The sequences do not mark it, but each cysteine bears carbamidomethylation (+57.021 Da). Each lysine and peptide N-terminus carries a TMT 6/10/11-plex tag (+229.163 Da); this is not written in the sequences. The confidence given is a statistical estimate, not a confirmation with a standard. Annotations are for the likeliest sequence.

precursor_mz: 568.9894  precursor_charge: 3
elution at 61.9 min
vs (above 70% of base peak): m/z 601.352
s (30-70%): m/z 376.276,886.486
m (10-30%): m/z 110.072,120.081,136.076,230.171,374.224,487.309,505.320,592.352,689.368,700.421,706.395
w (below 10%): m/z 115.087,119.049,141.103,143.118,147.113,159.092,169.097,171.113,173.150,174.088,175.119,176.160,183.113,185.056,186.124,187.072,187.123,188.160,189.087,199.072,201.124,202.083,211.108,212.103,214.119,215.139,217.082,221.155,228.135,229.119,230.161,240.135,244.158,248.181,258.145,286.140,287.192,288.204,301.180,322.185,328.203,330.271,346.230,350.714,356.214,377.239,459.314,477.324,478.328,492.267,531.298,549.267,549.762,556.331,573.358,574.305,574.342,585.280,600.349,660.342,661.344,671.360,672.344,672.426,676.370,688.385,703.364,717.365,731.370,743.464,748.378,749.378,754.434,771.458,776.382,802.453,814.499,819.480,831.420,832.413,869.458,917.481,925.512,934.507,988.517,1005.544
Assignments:
mz,ion
376.276,y1+ +K
505.320,y2+ +E
592.352,y3+ +S
706.395,y4+ +N
819.480,y5+ +L
934.507,y6+ +D
1005.544,y7+ +A
287.192,b1+ +G
374.224,b2+ +S
487.309,b3+ +I
601.352,b4+ +N
700.421,b5+ +V
771.458,b6+ +A
886.486,b7+ +D
244.158,y2-H2O++
574.342,y3-H2O+
688.385,y4-H2O+
689.368,y4-NH3+
802.453,y5-NH3+
917.481,y6-NH3+
988.517,y7-NH3+
356.214,b2-H2O+
754.434,b6-NH3+
869.458,b7-NH3+
346.230,a2+
459.314,a3+
573.358,a4+
672.426,a5+
743.464,a6+
143.118,int. VA-CO
171.113,int. VA
174.088,int. NS-CO
183.113,int. SI-H2O
186.124,int. NV-CO
187.072,int. AD
189.087,int. SE-CO
199.072,int. SE-H2O
201.124,int. SI
202.083,int. NS
214.119,int. NV
217.082,int. SE
228.135,int. IN
229.119,int. DL
286.140,int. VAD
230.171,whole tag
Ranked matches:
1. GSINVADLNSEK - almost certain
Elemental formula: C67[13C]8H127N17[15N]2O25 | Theoretical neutral mass: 1703.9460 Da | Error: +0.2 ppm | Matched intensity: 73% | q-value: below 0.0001

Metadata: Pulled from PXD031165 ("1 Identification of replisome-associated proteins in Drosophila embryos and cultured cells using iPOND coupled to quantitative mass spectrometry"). Species: Drosophila melanogaster. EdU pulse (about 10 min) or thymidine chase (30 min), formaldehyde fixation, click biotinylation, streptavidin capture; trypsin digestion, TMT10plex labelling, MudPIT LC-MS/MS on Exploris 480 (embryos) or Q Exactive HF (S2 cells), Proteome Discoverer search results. Sample conditions: extract: iPOND streptavidin pull-down of EdU-labelled nascent chromatin; multiplexed conditions: EdU pulse and thymidine chase replicates. Proteolysis: trypsin. MS2 fragmentation method: HCD.